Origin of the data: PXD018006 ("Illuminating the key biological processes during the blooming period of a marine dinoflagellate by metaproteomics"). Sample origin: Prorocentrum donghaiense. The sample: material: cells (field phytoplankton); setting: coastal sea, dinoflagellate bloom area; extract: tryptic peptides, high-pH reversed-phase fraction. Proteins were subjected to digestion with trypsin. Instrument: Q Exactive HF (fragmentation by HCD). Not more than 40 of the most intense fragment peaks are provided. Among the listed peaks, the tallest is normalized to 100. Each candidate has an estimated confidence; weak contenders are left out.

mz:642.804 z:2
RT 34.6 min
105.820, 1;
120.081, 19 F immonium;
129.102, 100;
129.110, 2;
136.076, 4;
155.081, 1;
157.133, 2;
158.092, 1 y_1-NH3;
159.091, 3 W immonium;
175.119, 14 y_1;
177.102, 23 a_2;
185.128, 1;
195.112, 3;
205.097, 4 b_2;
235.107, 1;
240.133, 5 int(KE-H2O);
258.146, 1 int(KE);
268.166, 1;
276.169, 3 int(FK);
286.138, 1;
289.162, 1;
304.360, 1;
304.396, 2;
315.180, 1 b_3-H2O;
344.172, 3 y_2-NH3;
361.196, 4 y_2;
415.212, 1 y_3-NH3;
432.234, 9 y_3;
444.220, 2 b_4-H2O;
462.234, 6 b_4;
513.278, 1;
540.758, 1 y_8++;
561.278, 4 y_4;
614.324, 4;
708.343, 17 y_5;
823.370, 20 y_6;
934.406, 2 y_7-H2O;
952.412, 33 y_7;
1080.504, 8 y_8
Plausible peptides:
1. GFKEDFEAWR - 99%
PTMs: none
Molecular formula: C60H81N15O17
Intensity explained: 59%
Bond coverage: 8 of 9
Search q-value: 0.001
Precursor neutral mass: 1283.593 Da
Order not fixed by the main ion series: G1-F2